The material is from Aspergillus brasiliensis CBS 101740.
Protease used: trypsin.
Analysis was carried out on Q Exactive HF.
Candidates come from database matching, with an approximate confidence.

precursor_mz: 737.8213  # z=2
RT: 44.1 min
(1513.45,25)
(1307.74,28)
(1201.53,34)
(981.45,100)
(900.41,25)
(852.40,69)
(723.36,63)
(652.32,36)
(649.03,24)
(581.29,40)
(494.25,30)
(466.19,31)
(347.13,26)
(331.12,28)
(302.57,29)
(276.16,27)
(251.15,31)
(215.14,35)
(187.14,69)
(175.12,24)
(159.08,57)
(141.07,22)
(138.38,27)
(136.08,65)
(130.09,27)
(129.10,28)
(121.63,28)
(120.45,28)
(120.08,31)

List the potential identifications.
TGDGYEEAASAFEK
Est. probability: 0.99

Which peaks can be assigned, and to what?
120.08 -> immonium F; 129.10 -> y1-H2O+; 130.09 -> y1-NH3+; 136.08 -> immonium Y; 159.08 -> b2+; 276.16 -> y2+; 331.12 -> b4+; 494.25 -> y4+; 581.29 -> y5+; 652.32 -> y6+; 723.36 -> y7+; 852.40 -> y8+; 981.45 -> y9+; 1201.53 -> y11+

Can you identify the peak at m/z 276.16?
Identity of m/z 276.16: y2+ - the last 2 residues (EK), charge 1+.